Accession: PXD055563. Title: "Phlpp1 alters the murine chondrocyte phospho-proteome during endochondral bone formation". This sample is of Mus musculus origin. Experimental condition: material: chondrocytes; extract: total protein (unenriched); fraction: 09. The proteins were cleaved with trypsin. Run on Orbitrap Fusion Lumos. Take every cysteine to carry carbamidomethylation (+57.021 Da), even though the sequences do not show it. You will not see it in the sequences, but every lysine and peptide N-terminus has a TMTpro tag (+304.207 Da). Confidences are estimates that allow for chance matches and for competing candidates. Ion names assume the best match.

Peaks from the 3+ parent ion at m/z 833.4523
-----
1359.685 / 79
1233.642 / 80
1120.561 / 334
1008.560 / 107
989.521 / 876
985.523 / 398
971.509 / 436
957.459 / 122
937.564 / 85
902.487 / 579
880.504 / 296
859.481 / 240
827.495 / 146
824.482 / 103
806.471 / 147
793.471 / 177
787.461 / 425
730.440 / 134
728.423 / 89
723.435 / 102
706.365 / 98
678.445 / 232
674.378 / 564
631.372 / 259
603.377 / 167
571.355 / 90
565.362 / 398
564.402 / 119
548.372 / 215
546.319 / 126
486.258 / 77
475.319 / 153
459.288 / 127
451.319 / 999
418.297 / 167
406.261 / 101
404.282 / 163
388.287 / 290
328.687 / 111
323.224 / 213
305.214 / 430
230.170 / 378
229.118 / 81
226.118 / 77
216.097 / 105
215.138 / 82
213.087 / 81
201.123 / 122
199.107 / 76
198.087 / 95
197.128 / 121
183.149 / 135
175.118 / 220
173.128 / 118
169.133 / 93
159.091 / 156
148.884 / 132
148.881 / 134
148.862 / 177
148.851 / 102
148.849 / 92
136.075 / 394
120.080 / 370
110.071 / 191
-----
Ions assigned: 451.32 -> y1, 565.36 -> y2, 678.45 -> y3, 793.47 -> y4, 880.50 -> y5, 1008.56 -> y6, 459.29 -> b2, 546.32 -> b3, 674.38 -> b4, 787.46 -> b5, 902.49 -> b6, 989.52 -> b7, 1120.56 -> b8, 1233.64 -> b9, 971.51 -> b7-H2O, 1359.69 -> b11-H2O, 173.13 -> int. SL-CO, 198.09 -> int. SQ-H2O, 201.12 -> int. SL, 216.10 -> int. SQ, 229.12 -> int. LD, 305.21 -> intact tag
Shortlist:
- PGSQLDSMLGSLQSDLNK (0.99)
Formula: C94[13C]14H182N24[15N]4O36S
Error: +0.3 ppm
Bond coverage: 14 of 17
Protein match: Paxillin (Pxn, Q8VI36)
Location: 330-347
Protein's organism: Mus musculus
Precursor neutral mass: 2497.335 Da